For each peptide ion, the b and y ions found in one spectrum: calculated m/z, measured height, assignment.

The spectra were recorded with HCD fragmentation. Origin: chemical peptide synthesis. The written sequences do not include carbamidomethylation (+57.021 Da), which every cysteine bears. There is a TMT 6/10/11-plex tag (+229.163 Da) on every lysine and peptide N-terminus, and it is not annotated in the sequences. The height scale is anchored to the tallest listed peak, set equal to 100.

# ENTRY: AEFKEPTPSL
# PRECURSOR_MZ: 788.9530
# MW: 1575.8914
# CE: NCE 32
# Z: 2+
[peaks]
219.134=4 "y2"
301.207=12 "b1"
316.187=40 "y3"
417.234=3 "y4"
430.250=16 "b2"
514.287=7 "y5"
532.313=51 "b5++"
577.318=5 "b3"
580.839=12 "b6++"
631.363=100 "b7++"
643.330=1 "y6"
679.890=2 "b8++"
723.406=23 "b9++"
934.576=4 "b4"
1000.588=3 "y7"
1063.619=11 "b5"
1147.656=3 "y8"
1261.719=7 "b7"
1276.699=3 "y9"

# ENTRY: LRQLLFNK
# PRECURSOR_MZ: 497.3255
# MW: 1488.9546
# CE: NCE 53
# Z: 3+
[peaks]
250.181=100 "b2++"
314.211=46 "b3++"
343.254=73 "b1"
370.753=19 "b4++"
376.276=57 "y1"
427.295=11 "b5++"
490.319=45 "y2"
499.355=85 "b2"
627.414=9 "b3"
637.387=23 "y3"
740.498=8 "b4"
750.471=5 "y4"
853.582=4 "b5"
863.555=3 "y5"
991.614=1 "y6"
1114.693=1 "b7"

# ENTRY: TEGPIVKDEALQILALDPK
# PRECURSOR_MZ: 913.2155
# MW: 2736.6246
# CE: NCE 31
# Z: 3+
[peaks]
331.218=2 "b1"
376.276=4 "y1"
460.260=5 "b2"
473.328=100 "y2"
517.282=2 "b3"
588.355=8 "y3"
592.376=3 "b7++"
649.890=14 "b8++"
701.440=5 "y4"
714.411=7 "b9++"
727.419=2 "b5"
749.930=10 "b10++"
772.477=8 "y5"
806.472=14 "b11++"
826.487=2 "b6"
870.501=34 "b12++"
885.561=8 "y6"
927.043=30 "b13++"
956.580=1 "y13++"
983.585=22 "b14++"
998.645=3 "y7"
1019.103=21 "b15++"
1075.646=7 "b16++"
1111.182=1 "y16++"
1126.703=2 "y8"
1133.159=59 "b17++"
1139.693=3 "y17++"
1204.214=1 "y18++"
1298.772=1 "b8"
1439.867=2 "y11"
1611.936=1 "b11"

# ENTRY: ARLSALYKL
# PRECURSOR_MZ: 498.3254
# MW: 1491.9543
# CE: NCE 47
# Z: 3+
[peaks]
132.102=12 "y1"
229.158=54 "b2++"
285.700=6 "b3++"
301.207=27 "b1"
329.216=26 "b4++"
364.734=26 "b5++"
421.276=25 "b6++"
457.308=12 "b2"
489.360=100 "y2"
502.808=13 "b7++"
652.423=80 "y3"
657.424=10 "b4"
681.437=5 "b8++"
728.462=26 "b5"
765.507=20 "y4"
836.544=15 "y5"
841.546=29 "b6"
923.576=5 "y6"
1004.609=12 "b7"

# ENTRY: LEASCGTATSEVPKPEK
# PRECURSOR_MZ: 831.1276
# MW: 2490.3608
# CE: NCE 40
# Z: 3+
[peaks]
343.254=21 "b1"
376.276=30 "y1"
472.297=36 "b2"
480.318=3 "y4++"
505.318=5 "y2"
528.845=53 "y5++"
543.334=23 "b3"
578.379=12 "y6++"
602.371=100 "y3"
630.366=22 "b4"
642.900=1 "y7++"
686.416=2 "y8++"
736.940=3 "y9++"
790.397=15 "b5"
847.418=17 "b6"
851.493=1 "y12++"
945.506=4 "b14++"
948.466=23 "b7"
959.629=9 "y4"
1010.543=1 "y15++"
1019.503=18 "b8"
1056.682=49 "y5"
1120.551=10 "b9"
1155.750=5 "y6"
1207.583=6 "b10"
1284.793=2 "y7"
1336.625=19 "b11"
1371.825=3 "y8"
1435.694=9 "b12"
1472.872=2 "y9"
1543.910=1 "y10"

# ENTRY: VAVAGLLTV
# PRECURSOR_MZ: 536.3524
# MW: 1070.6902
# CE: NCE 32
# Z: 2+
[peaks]
118.086=4 "y1"
219.134=46 "y2"
329.239=3 "b1"
332.218=3 "y3"
400.276=5 "b2"
499.344=9 "b3"
570.381=11 "b4"
627.403=69 "b5"
740.487=100 "b6"
853.571=31 "b7"

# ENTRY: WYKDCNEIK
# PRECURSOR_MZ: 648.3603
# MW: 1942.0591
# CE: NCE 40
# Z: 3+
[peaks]
376.276=100 "y1"
416.250=54 "b1"
468.789=10 "b3++"
489.360=49 "y2"
526.302=61 "b4++"
579.313=24 "b2"
606.318=8 "b5++"
618.402=21 "y3"
663.339=27 "b6++"
682.884=17 "y7++"
727.861=47 "b7++"
732.445=21 "y4"
764.416=40 "y8++"
784.403=11 "b8++"
892.476=51 "y5"
936.571=3 "b3"
1007.503=29 "y6"
1051.598=8 "b4"
1211.628=2 "b5"
1325.671=5 "b6"
1454.714=5 "b7"

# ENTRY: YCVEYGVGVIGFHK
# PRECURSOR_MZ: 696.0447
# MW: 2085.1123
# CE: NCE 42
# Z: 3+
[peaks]
257.171=68 "y2++"
330.705=9 "y3++"
359.216=20 "y4++"
376.276=100 "y1"
393.234=16 "b1"
415.758=10 "y5++"
493.803=2 "y7++"
513.335=67 "y2"
553.264=38 "b2"
652.333=31 "b3"
660.403=14 "y3"
717.424=47 "y4"
781.375=76 "b4"
830.509=17 "y5"
929.577=1 "y6"
944.439=20 "b5"
986.598=6 "y7"
1001.460=55 "b6"
1100.528=11 "b7"
1142.688=1 "y9"
1157.550=24 "b8"
1256.618=3 "b9"

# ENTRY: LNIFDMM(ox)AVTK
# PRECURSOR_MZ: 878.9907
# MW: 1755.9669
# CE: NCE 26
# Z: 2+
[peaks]
343.254=50 "b1"
376.276=50 "y1"
457.297=33 "b2"
477.323=67 "y2"
570.381=67 "b3"
576.392=17 "y3"
647.429=17 "y4"
717.450=33 "b4"
832.477=100 "b5"
925.505=67 "y6"
1040.532=17 "y7"
1187.600=33 "y8"
1280.658=17 "b9"
1414.727=17 "y10"

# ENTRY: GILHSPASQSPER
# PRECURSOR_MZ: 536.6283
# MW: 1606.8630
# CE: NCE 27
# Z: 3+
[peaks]
175.119=6 "y1"
325.713=56 "b4++"
369.229=100 "b5++"
400.276=3 "b2"
401.214=5 "y3"
417.755=5 "b6++"
436.217=79 "y8++"
453.274=11 "b7++"
479.733=32 "y9++"
488.246=9 "y4"
496.790=3 "b8++"
513.360=32 "b3"
548.263=2 "y10++"
560.819=3 "b9++"
604.335=5 "b10++"
616.305=6 "y5"
650.419=23 "b4"
703.337=17 "y6"
717.383=3 "b12++"
737.451=29 "b5"
774.374=9 "y7"
871.427=61 "y8"
958.459=14 "y9"

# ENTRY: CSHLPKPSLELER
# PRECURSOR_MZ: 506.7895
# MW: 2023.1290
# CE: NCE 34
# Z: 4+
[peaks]
175.119=6 "y1"
307.650=42 "b3++"
364.192=8 "b4++"
390.201=2 "b1"
394.567=7 "b6+++"
417.246=3 "y3"
422.232=8 "y7++"
433.261=2 "y9+++"
477.233=8 "b2"
536.638=1 "b10+++"
546.288=2 "y4"
591.347=4 "b6++"
600.861=7 "y8++"
614.292=30 "b3"
649.388=100 "y9++"
659.372=3 "y5"
705.930=5 "y10++"
727.376=4 "b4"
746.404=3 "y6"
843.457=10 "y7"

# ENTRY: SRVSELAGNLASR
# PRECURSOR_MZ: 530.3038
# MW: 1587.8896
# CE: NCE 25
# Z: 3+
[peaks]
175.119=51 "y1"
237.155=16 "b2++"
262.151=11 "y2"
286.690=8 "b3++"
333.188=16 "y3"
394.727=100 "b5++"
446.272=12 "y4"
451.269=34 "b6++"
486.787=34 "b7++"
515.298=30 "b8++"
572.320=66 "b9++"
617.337=71 "y6"
628.862=53 "b10++"
664.380=78 "b11++"
688.374=58 "y7"
707.896=62 "b12++"
801.458=50 "y8"

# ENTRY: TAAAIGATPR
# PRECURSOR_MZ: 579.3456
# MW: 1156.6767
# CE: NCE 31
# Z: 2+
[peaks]
175.119=36 "y1"
272.172=38 "y2"
331.218=62 "b1"
373.219=5 "y3"
402.255=41 "b2"
444.257=5 "y4"
473.292=45 "b3"
501.278=32 "y5"
544.329=100 "b4"
614.362=26 "y6"
657.413=56 "b5"
685.399=33 "y7"
714.435=58 "b6"
756.436=45 "y8"
785.472=73 "b7"
827.473=74 "y9"
886.520=77 "b8"

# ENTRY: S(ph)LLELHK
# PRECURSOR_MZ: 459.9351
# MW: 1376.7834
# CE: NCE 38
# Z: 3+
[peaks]
257.171=100 "y2++"
313.713=13 "y3++"
376.276=58 "y1"
378.234=2 "y4++"
397.169=7 "b1"
510.253=3 "b2"
513.335=23 "y2"
623.337=6 "b3"
626.419=6 "y3"
752.379=8 "b4"
755.461=1 "y4"
865.463=2 "b5"